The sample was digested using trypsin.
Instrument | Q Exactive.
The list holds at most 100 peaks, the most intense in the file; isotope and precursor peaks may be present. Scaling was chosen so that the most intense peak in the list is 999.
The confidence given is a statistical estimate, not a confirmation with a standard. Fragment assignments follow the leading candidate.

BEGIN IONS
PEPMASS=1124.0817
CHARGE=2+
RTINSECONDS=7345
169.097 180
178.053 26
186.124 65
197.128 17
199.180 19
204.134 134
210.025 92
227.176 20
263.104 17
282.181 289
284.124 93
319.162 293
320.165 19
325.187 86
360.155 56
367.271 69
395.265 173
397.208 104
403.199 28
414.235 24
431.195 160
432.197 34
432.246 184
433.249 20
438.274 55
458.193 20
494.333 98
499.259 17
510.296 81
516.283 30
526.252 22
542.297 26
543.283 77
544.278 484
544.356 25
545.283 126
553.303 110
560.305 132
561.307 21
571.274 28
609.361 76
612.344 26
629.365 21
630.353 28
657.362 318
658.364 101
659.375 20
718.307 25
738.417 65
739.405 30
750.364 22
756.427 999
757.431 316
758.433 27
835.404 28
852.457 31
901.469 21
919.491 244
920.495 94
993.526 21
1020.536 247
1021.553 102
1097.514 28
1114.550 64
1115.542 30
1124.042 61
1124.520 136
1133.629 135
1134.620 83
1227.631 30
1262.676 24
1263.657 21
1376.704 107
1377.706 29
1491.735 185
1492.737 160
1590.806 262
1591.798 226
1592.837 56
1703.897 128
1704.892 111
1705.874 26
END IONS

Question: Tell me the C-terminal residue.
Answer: The residue is lysine (K).

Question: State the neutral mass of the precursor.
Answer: 2246.149 Da, i.e. (m/z − 1.00728) × 2.

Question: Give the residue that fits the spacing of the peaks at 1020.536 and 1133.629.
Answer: Taking the difference yields 113.093, in agreement with leucine or isoleucine (L/I), residue mass 113.084.

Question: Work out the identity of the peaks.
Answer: 204.13 is y2 +GK; 319.16 is y3 +N(deam); 432.25 is y4 +I; 560.31 is y5 +Q; 659.38 is y6 +V; 919.49 is y8 +YP; 1020.54 is y9 +T; 1133.63 is y10 +I; 1262.68 is y11 +E; 1376.70 is y12 +N; 1590.81 is y14 +VD; 1703.90 is y15 +I; 852.46 is y15^2+; 263.10 is b2 +FD; 360.16 is b3 +P; 431.20 is b4 +A; 544.28 is b5 +L; 657.36 is b6 +I; 756.43 is b7 +V; 1114.55 is b10 +DNE; 1227.63 is b11 +I; 1491.74 is b13 +TY; 186.12 is y2-18; 414.24 is y4-18; 543.28 is y5-17; 739.41 is y7-17; 738.42 is b7-18; 1097.51 is b10-17; 403.20 is a4; 516.28 is a5; 629.37 is a6; 169.10 is internal PA; 197.13 is internal PV; 199.18 is internal LI-28; 227.18 is internal LI; 282.18 is internal PAL; 284.12 is internal DPA; 325.19 is internal PVQ; 395.27 is internal PALI; 397.21 is internal DPAL; 438.27 is internal PVQI; 494.33 is internal PALIV; 553.30 is internal PVQIN(deam); 609.36 is internal PALIVD; 320.17 is y3 iso1; 432.20 is b4 iso1; 433.25 is y4 iso1; 545.28 is b5 iso1; 561.31 is y5 iso1; 658.36 is b6 iso1; 757.43 is b7 iso1; 758.43 is b7 iso2; 920.50 is y8 iso1; 1377.71 is y12 iso1; 1492.74 is b13 iso1; 1591.80 is y14 iso1; 1704.89 is y15 iso1

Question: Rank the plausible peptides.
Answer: FDPALIVDNEITYPVQIN(deam)GK
Certainty: 99%
Also possible: none

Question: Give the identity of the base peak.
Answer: Peak m/z 756.427 -> b7: the first 7 residues (FDPALIV), charge 1+.

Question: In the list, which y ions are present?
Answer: y2, y3, y4, y5, y6, y8, y9, y10, y11, y12, y14 and y15.

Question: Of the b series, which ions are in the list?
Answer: b2, b3, b4, b5, b6, b7, b10, b11 and b13.

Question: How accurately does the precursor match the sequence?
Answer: Calculation gives m/z 1124.0808, hence an error of +0.8 ppm.